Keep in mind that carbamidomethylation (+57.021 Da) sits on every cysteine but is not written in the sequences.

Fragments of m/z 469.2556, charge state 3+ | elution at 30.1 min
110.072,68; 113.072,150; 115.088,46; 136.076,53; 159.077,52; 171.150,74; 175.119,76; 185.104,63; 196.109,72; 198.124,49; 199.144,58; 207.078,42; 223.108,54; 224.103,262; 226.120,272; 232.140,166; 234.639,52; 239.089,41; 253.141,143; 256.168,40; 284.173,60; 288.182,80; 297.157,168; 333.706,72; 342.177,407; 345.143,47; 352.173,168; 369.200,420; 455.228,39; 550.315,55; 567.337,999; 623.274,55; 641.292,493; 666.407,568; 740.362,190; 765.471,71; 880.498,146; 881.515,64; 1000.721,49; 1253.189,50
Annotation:
567.337 → y5
666.407 → y6
641.292 → b7
369.200 → y3
226.120 → b2
740.362 → b8
352.173 → y3-NH3
297.157 → b3
232.140 → y2
880.498 → y8
175.119 → y1
171.150 → int VV-CO
333.706 → y6 2+
765.471 → y7
110.072 → imm H
185.104 → y3 2+
284.173 → y5 2+
199.144 → int VV
550.315 → y5-NH3
623.274 → b7-H2O
234.639 → y4 2+
159.077 → int AS
198.124 → a2
345.143 → int SAAD
455.228 → b5
Peptide matches: {"PQASAADVVVVHGR": 0.99}
Modified residues: none | Monoisotopic mass: 1404.7474 Da | Error: -1.7 ppm | Matched intensity: 74% | Bonds covered: 11 of 13 | From protein: 3-ketoacyl-CoA thiolase, peroxisomal (ACAA1, P09110) | Taxon: Homo sapiens | Observed mass: 1404.745 Da | Residues whose order the peaks leave open: P1-Q2, S4-A5

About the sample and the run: The analysed material came from Homo sapiens. Fragmentation mode: HCD.